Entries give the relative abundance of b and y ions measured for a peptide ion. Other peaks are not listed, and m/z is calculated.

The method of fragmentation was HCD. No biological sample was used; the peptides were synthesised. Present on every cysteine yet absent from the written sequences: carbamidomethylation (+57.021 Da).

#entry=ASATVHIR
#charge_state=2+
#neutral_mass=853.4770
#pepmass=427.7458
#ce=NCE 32
m/z 159.076 intensiteit 42 b2
m/z 175.119 intensiteit 51 y1
m/z 230.114 intensiteit 3 b3
m/z 262.669 intensiteit 13 y4^2
m/z 288.203 intensiteit 28 y2
m/z 313.193 intensiteit 27 y5^2
m/z 331.161 intensiteit 6 b4
m/z 348.711 intensiteit 20 y6^2
m/z 392.227 intensiteit 19 y7^2
m/z 425.262 intensiteit 100 y3
m/z 524.330 intensiteit 76 y4
m/z 567.289 intensiteit 2 b6
m/z 625.378 intensiteit 92 y5
m/z 696.415 intensiteit 87 y6
m/z 783.447 intensiteit 26 y7
//

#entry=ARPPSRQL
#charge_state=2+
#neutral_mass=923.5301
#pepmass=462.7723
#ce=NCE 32
m/z 132.102 intensiteit 2 y1
m/z 228.146 intensiteit 39 b2
m/z 300.677 intensiteit 1 y5^2
m/z 333.196 intensiteit 15 b6^2
m/z 349.203 intensiteit 27 y6^2
m/z 397.225 intensiteit 5 b7^2
m/z 427.254 intensiteit 2 y7^2
m/z 503.294 intensiteit 2 y4
m/z 509.283 intensiteit 4 b5
m/z 600.346 intensiteit 11 y5
m/z 665.384 intensiteit 2 b6
m/z 697.399 intensiteit 100 y6
//

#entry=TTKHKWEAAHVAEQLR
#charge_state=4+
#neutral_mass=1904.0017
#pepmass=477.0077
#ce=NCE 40
m/z 175.119 intensiteit 61 y1
m/z 203.103 intensiteit 8 b2
m/z 288.203 intensiteit 15 y2
m/z 331.198 intensiteit 2 b3
m/z 391.719 intensiteit 3 b6^2
m/z 416.262 intensiteit 27 y3
m/z 426.738 intensiteit 19 y7^2
m/z 462.257 intensiteit 3 y8^2
m/z 468.257 intensiteit 3 b4
m/z 491.759 intensiteit 3 b8^2
m/z 497.775 intensiteit 2 y9^2
m/z 525.611 intensiteit 2 y13^3
m/z 527.277 intensiteit 12 b9^2
m/z 545.304 intensiteit 36 y4
m/z 562.296 intensiteit 3 y10^2
m/z 595.807 intensiteit 5 b10^2
m/z 616.341 intensiteit 100 y5
m/z 655.336 intensiteit 3 y11^2
m/z 715.410 intensiteit 39 y6
m/z 719.383 intensiteit 3 y12^2
m/z 852.469 intensiteit 10 y7
m/z 923.506 intensiteit 5 y8
m/z 994.543 intensiteit 5 y9
m/z 1053.548 intensiteit 2 b9
m/z 1123.585 intensiteit 3 y10
m/z 1309.665 intensiteit 3 y11
//

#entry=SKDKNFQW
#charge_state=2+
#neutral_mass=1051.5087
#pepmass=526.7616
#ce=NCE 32
m/z 205.097 intensiteit 100 y1
m/z 216.134 intensiteit 72 b2
m/z 331.161 intensiteit 12 b3
m/z 333.156 intensiteit 13 y2
m/z 360.687 intensiteit 16 b6^2
m/z 424.717 intensiteit 23 b7^2
m/z 459.256 intensiteit 11 b4
m/z 483.246 intensiteit 14 y7^2
m/z 573.299 intensiteit 15 b5
m/z 720.367 intensiteit 35 b6
m/z 837.389 intensiteit 71 y6
m/z 848.426 intensiteit 77 b7
//

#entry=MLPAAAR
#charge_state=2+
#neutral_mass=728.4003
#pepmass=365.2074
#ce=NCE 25
m/z 175.119 intensiteit 3 y1
m/z 243.145 intensiteit 100 y5^2
m/z 245.132 intensiteit 11 b2
m/z 299.687 intensiteit 1 y6^2
m/z 317.193 intensiteit 10 y3
m/z 388.230 intensiteit 16 y4
m/z 485.283 intensiteit 93 y5
m/z 598.367 intensiteit 3 y6
//